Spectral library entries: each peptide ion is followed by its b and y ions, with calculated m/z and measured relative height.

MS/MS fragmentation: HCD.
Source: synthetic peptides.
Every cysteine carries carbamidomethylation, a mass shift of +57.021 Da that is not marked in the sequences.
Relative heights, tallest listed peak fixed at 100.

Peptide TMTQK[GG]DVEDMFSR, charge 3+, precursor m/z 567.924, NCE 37
175.119 32 y1
233.095 32 b2
262.151 29 y2
334.143 6 b3
409.219 56 y3
462.202 3 b4
540.260 100 y4
620.785 6 y9^2+
655.287 95 y5
704.340 3 b5
784.329 86 y6
819.367 6 b6
883.398 46 y7
998.425 58 y8
1240.563 22 y9

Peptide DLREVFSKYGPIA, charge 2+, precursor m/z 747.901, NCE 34
203.139 24 y2
229.118 53 b2
300.192 97 y3
357.213 52 y4
385.219 12 b3
514.262 13 b4
520.277 17 y5
555.795 9 y10^2+
569.798 11 b9^2+
598.309 27 b10^2+
613.330 30 b5
646.835 5 b11^2+
648.372 10 y6
690.388 100 y12^2+
703.377 15 b12^2+
735.404 11 y7
760.399 41 b6
847.431 30 b7
882.472 8 y8
975.526 75 b8
981.540 6 y9
1110.583 35 y10
1138.589 30 b9
1195.611 41 b10

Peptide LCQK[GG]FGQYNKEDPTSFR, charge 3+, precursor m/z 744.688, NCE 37
175.119 7 y1
274.122 9 b2
322.187 2 y2
402.181 2 b3
409.219 3 y3
490.246 2 y8^2+
510.267 3 y4
607.320 100 y5
628.799 1 y10^2+
644.318 1 b4
721.339 5 y12^2+
722.347 14 y6
794.873 5 y13^2+
848.408 2 b6
851.389 14 y7
915.942 2 y14^2+
979.484 8 y8
1093.527 8 y9
1256.591 6 y10
1384.649 1 y11
1441.671 4 y12
1588.739 4 y13

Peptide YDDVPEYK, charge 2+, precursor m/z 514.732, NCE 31
147.113 14 y1
279.098 25 b2
310.176 34 y2
394.124 43 b3
439.219 3 y3
493.193 2 b4
536.271 100 y4
635.340 21 y5
719.288 1 b6
750.367 43 y6
865.394 48 y7

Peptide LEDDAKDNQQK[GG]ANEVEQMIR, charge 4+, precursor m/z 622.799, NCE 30
175.119 23 y1
243.134 47 b2
288.203 10 y2
358.161 6 b3
419.243 21 y3
547.302 50 y4
579.257 5 b10^2+
666.340 9 y10^2+
676.345 100 y5
711.011 4 y17^3+
730.370 8 y11^2+
735.845 8 b12^2+
749.354 23 y18^3+
775.413 46 y6
787.347 11 b7
792.368 20 y19^3+
857.387 8 b14^2+
904.456 24 y7
1018.499 33 y8
1089.536 24 y9

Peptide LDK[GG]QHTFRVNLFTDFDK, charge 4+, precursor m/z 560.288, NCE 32
147.113 34 y1
229.118 13 b2
262.140 25 y2
313.145 3 y5^2+
368.690 3 b5^2+
409.208 42 y3
451.906 4 b10^3+
471.256 4 b3
489.600 2 b11^3+
524.235 15 y4
547.279 7 y13^3+
570.799 1 b8^2+
572.306 2 b13^3+
589.965 2 y14^3+
599.315 3 b4
620.333 8 b9^2+
625.283 36 y5
627.828 4 y10^2+
659.671 2 b15^3+
670.678 32 y15^3+
677.355 34 b10^2+
698.013 4 b16^3+
701.362 17 y11^2+
709.020 100 y16^3+
733.897 26 b11^2+
736.374 2 b5
751.886 43 y12^2+
772.351 12 y6
807.431 5 b12^2+
820.415 30 y13^2+
837.421 2 b6
884.444 17 y14^2+
885.435 8 y7
915.468 9 b14^2+
999.478 3 y8

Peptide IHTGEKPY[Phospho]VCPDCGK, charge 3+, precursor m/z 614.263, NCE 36
147.113 18 y1
204.134 29 y2
251.150 100 b2
288.626 3 y5^2+
364.165 72 y3
479.192 6 y4
503.723 3 b8^2+
576.245 82 y5
588.217 53 y9^2+
652.264 28 y10^2+
736.275 32 y6
745.296 13 y12^2+
795.820 32 y13^2+
835.344 19 y7
1078.373 5 y8
1175.426 58 y9

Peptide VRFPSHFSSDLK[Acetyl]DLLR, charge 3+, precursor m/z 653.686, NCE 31
175.119 13 y1
256.177 6 b2
288.203 7 y2
343.713 1 y5^2+
362.698 80 b6^2+
400.255 2 y6^2+
401.287 27 y3
403.245 5 b3
436.232 34 b7^2+
479.748 32 b8^2+
516.314 22 y4
523.264 5 b9^2+
580.778 47 b10^2+
587.330 50 b5
618.335 3 y10^2+
637.320 5 b11^2+
686.420 33 y5
686.865 7 y11^2+
722.373 7 b12^2+
724.389 66 b6
778.907 3 y13^2+
779.886 21 b13^2+
799.504 34 y6
836.428 4 b14^2+
852.441 5 y14^2+
871.457 5 b7
914.531 24 y7
930.492 3 y15^2+
958.489 1 b8
1001.563 47 y8
1088.595 100 y9
1160.548 6 b10
1235.663 35 y10
1273.632 1 b11

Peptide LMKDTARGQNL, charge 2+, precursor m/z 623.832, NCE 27
245.132 13 b2
246.145 6 y2
373.227 4 b3
488.254 11 b4
501.263 5 b9^2+
501.770 100 y9^2+
558.285 26 b10^2+
567.290 49 y10^2+
587.326 5 y5
589.301 3 b5
658.363 8 y6
759.411 24 y7
816.440 5 b7
874.438 63 y8
1001.520 5 b9
1002.533 53 y9
1133.573 5 y10